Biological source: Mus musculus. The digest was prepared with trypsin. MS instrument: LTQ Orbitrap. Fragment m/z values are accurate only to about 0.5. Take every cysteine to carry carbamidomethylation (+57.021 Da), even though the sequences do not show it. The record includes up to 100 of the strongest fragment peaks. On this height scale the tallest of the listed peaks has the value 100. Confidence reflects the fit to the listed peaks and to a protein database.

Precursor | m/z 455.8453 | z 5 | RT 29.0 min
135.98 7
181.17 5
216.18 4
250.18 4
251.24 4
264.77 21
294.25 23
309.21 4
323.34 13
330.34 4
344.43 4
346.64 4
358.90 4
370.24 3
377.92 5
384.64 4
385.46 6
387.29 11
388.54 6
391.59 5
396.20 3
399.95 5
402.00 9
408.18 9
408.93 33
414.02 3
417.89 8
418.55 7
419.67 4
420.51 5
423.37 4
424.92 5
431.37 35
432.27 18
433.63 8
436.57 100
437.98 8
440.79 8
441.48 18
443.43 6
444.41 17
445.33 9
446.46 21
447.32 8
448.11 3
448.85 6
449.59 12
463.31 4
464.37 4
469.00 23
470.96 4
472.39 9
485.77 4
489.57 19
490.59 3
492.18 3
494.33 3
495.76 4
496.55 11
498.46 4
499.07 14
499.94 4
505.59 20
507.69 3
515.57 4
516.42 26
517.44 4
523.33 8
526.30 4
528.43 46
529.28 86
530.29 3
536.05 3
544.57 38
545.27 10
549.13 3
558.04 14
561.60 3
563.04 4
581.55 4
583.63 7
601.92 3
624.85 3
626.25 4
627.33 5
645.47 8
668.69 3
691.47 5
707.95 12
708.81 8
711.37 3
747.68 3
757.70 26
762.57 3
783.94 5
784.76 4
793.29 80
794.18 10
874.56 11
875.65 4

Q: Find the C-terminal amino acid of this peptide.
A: R, that is, arginine.

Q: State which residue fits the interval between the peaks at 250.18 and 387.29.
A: The peaks are 137.11 apart, matching histidine (H) with residue mass 137.06.

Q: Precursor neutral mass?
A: That works out to 2274.190 Da: (m/z − 1.00728) × 5.

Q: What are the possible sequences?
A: SR[Label:13C(6)]HEEHER[Label:13C(6)]PPFVAYPHLR[Label:13C(6)] - almost certain, 99%

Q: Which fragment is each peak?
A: 181.17 is y1; 250.18 is b2; 264.77 is y4^2+; 294.25 is y2; 323.34 is b5^2+; 370.24 is b3-NH3; 387.29 is b3; 431.37 is y3; 516.42 is b4; 517.44 is b4 isotope; 528.43 is y4; 529.28 is b13^3+; 544.57 is y13^3+; 601.92 is y10^2+; 627.33 is b5-H2O; 645.47 is b5; 691.47 is y5; 707.95 is b11^2+; 757.70 is b12^2+; 762.57 is y6; 793.29 is b13^2+; 874.56 is b14^2+